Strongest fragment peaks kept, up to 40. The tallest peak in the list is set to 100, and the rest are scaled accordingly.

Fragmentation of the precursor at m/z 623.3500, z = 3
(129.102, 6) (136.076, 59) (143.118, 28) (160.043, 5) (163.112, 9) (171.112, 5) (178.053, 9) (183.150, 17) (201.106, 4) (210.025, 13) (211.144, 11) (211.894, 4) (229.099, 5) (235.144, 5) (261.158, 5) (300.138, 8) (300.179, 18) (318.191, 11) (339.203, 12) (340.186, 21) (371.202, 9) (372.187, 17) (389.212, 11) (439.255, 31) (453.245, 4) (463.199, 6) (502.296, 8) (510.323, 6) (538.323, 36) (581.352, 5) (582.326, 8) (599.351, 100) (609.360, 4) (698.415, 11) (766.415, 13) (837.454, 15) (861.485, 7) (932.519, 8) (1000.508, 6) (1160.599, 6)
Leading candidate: GIPIEVVPMAYVPIQNK (firm)
Modified residues: none
Theoretical neutral mass: 1867.0277 Da
Precursor error: +0.2 ppm
Backbone bonds with an ion: 10 of 16
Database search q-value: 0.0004
Precursor neutral mass: 1867.028 Da
Residues whose order the peaks leave open: G1-I2, P3-V6, P8-M9, N16-K17
Labelled peaks:
mz,ion
129.102,y1-H2O
136.076,imm Y
143.118,a2
171.112,b2
183.150,int IP-CO
201.106,int PM-CO
211.144,int IP
229.099,int PM
261.158,y2
300.138,int PMA
300.179,y5^2
339.203,int PIQ
340.186,int PIE
371.202,y3-H2O
372.187,y3-NH3
389.212,y3
439.255,int PIEV
453.245,int PIQN
463.199,int PMAY
502.296,y4
538.323,int PIEVV
582.326,y5-NH3
599.351,y5
609.360,b6
698.415,y6
861.485,y7
932.519,y8
1160.599,y10

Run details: Proteolytic enzyme: trypsin. Peptides were fragmented with HCD and the spectra were recorded on Q Exactive.